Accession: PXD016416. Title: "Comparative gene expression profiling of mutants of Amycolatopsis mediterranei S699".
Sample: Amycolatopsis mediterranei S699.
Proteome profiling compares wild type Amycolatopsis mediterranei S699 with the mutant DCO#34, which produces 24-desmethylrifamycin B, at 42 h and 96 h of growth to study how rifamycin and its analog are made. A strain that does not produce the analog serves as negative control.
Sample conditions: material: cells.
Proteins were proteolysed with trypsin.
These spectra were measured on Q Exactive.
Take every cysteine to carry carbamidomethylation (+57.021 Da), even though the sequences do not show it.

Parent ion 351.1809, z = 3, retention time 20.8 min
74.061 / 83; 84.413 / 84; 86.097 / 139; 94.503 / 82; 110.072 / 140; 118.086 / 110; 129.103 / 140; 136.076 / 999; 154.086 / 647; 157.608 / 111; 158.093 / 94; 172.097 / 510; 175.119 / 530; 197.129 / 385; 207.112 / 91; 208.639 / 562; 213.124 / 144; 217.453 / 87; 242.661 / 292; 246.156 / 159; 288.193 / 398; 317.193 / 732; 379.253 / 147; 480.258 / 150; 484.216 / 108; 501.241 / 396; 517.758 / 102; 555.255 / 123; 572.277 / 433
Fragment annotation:
175.119 → y1 +R
246.156 → y2 +A
317.193 → y3 +A
480.258 → y4 +Y
501.241 → b4
572.277 → b5 +A
158.093 → y1-NH3
484.216 → b4-NH3
555.255 → b5-NH3
74.061 → immonium T
136.076 → immonium Y
Sequence: QRTDAYAAR
Est. probability: 0.99
PTMs: none
Molecular formula: C43H70N16O15
Backbone bonds with an ion: 5 of 8
From protein: Acetyl-CoA acetyltransferase (RAM_13370, A0A9R0NV10)
Location: 167-175
Species: Amycolatopsis mediterranei
Precursor neutral mass: 1050.521 Da
Residues whose order the peaks leave open: Q1-D4